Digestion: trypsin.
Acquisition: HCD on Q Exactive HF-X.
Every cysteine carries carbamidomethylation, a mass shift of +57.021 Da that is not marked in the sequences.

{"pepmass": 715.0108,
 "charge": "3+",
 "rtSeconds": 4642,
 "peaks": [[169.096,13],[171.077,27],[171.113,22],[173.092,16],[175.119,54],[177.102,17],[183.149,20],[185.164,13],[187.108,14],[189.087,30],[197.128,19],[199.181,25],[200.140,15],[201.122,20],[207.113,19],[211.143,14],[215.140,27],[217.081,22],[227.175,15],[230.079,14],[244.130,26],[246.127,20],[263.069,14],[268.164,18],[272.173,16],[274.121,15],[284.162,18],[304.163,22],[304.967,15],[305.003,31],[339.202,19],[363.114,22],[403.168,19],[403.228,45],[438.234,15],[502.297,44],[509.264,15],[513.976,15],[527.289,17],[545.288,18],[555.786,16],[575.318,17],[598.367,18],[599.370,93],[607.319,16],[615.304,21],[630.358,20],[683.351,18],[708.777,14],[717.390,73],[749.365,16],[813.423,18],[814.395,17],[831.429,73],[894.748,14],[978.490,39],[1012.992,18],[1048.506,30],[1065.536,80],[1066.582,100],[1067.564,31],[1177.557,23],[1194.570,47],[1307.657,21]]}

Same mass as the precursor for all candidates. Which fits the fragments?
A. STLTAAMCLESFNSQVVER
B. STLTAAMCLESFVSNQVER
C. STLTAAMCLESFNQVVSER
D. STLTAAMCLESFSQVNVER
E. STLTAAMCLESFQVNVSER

A, that is, STLTAAMCLESFNSQVVER. Matches among the b and y ions: 13 for A, 10 for B, 10 for C, 10 for D and 9 for E.

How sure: confident
Fragment matches: b2-H2O at 171.077, internal TA at 173.092, y1 at 175.119, b2 at 189.087, internal TL-H2O at 197.128, internal TL at 215.140, internal ES at 217.081, internal TAA at 244.130, internal CL-CO at 246.127, internal CL at 274.121, b3-H2O at 284.162, y2 at 304.163, internal AMC at 363.114, y3 at 403.228, y4 at 502.297, b6-H2O at 527.289, b6 at 545.288, y5 at 630.358, y6 at 717.390, y7-H2O at 813.423, y7-NH3 at 814.395, y7 at 831.429, y8 at 978.490, y9-NH3 at 1048.506, y9 at 1065.536, y10-NH3 at 1177.557, y10 at 1194.570, y11 at 1307.657